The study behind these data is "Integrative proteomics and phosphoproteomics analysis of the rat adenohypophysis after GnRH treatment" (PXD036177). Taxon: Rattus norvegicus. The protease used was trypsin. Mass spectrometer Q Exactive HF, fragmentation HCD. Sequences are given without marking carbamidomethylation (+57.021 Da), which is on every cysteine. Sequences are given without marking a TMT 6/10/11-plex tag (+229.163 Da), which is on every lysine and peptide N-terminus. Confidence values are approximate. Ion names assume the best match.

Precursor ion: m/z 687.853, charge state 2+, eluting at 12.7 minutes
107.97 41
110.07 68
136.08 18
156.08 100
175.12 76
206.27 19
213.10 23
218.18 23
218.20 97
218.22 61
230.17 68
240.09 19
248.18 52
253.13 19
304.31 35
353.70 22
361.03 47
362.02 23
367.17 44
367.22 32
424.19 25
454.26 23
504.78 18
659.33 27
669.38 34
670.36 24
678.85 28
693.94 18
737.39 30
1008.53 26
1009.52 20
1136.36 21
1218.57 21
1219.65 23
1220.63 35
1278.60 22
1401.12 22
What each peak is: y1 (156.08), y2 (213.10), y4 (367.17), y5 (424.19), b1 (367.22), b2 (454.26), b5 (737.39), b8 (1008.53), b8++ (504.78), b11 (1219.65), prec-H2O++ (678.85), imm(H) (110.07), intact tag (230.17)
Proposed peptides:
  HSPGEITGPGGH (near certain, 99%)
Mods: only the fixed ones
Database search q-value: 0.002
Residues whose order the peaks leave open: P3-E5, I6-T7, P9-G10